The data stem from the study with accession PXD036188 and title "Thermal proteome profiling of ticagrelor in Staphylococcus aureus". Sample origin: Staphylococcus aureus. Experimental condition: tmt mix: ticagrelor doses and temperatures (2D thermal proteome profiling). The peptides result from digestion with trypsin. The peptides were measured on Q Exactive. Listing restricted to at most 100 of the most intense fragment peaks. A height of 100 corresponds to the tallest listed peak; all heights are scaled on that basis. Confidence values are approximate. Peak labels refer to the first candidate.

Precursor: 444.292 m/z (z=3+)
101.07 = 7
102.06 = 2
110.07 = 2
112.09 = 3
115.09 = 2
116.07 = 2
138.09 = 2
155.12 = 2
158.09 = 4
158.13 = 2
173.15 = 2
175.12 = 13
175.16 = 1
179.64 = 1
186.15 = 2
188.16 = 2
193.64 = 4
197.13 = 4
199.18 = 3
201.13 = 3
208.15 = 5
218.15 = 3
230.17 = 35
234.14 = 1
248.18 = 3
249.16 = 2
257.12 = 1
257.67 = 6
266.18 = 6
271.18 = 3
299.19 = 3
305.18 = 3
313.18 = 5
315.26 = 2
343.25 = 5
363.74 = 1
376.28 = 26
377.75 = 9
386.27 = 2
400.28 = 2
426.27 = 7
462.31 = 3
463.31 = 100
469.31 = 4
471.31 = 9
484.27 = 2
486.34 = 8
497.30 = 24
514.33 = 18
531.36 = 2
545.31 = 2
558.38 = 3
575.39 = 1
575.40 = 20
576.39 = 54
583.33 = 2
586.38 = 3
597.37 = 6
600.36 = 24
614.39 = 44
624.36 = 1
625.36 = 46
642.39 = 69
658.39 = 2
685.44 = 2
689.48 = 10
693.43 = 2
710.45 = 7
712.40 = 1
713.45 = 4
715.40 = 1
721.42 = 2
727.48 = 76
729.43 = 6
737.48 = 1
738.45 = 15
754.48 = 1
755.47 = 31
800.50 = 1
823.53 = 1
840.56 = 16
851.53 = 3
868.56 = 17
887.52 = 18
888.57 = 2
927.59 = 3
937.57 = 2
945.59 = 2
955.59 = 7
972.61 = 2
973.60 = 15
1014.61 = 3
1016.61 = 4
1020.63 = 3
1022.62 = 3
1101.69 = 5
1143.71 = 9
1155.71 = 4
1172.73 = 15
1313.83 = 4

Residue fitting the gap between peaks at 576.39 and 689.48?
A difference of 113.09 is observed; it matches leucine or isoleucine (L/I), residue mass 113.08.

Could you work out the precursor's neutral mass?
From (m/z − 1.00728) × 3 we get 1329.854 Da.

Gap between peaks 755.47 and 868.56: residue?
gap=113.09; residue=leucine or isoleucine (L/I); residue mass=113.08

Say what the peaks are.
376.28	y1
463.31	y2
576.39	y3
689.48	y4
888.57	y6
945.59	y7
386.27	b1
193.64	b1^2
514.33	b3
257.67	b3^2
642.39	b4
755.47	b5
868.56	b6
955.59	b7
558.38	y3-18
800.50	y5-17
426.27	b2-17
497.30	b3-17
249.16	b3-17^2
625.36	b4-17
313.18	b4-17^2
738.45	b5-17
851.53	b6-17
937.57	b7-18
486.34	a3
614.39	a4
727.48	a5
840.56	a6
927.59	a7
201.13	internal-LS
257.12	internal-GAQ
101.07	immonium Q
112.09	immonium R-17
230.17	tag ion

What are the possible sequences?
#1 (tmt)-RGAQILSK(tmt)	99%

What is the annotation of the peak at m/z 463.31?
Identity of m/z 463.31: y2 - the last 2 residues (SK), charge 1+.

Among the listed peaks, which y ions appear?
y1, y2, y3, y4, y6 and y7.